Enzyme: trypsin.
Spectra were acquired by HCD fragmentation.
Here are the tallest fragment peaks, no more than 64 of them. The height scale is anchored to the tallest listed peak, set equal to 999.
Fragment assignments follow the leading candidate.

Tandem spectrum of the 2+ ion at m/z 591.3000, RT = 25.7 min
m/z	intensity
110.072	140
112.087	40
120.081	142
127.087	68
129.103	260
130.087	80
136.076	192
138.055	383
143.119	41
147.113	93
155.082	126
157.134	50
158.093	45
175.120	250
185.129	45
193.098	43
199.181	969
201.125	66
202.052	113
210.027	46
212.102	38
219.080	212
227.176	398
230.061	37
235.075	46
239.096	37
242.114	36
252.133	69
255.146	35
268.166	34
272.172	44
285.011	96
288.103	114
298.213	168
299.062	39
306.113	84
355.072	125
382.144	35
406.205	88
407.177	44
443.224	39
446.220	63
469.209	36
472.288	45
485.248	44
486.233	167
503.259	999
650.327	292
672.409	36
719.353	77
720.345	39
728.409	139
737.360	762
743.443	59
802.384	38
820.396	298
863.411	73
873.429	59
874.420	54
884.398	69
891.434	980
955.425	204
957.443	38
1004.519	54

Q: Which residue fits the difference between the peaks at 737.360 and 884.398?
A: Delta = 147.038; match: methionine (M) with oxidation (residue mass 147.035).

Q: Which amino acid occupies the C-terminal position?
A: The residue is arginine (R).

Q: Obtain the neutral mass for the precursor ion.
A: In daltons, 1180.585, from (m/z − 1.00728) × 2.

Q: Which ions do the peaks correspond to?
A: y1 +R = 175.120, y4 +SSG = 406.205, y5 +P = 503.259, y5^2 = 252.133, y6 +F = 650.327, y7 +S = 737.360, y8 +M[Oxidation] = 884.398, y9 +A = 955.425, b2 +II = 227.176, b3 +A = 298.213, y1-17 = 158.093, y5-18 = 485.248, y5-17 = 486.233, y7-18 = 719.353, y8-64 = 820.396, y9-64 = 891.434, y10-64 = 1004.519, a2 = 199.181, IA-28 internal = 157.134, IA internal = 185.129, AM[Oxidation] internal = 219.080, M[Oxidation]S internal = 235.075, AM[Oxidation]S-18 internal = 288.103, AM[Oxidation]S internal = 306.113, M[Oxidation]SF internal = 382.144, imm. R-17 = 112.087, imm. F = 120.081

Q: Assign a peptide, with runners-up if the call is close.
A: IIAM[Oxidation]SFPSSGR
Reliability: fairly confident, 90%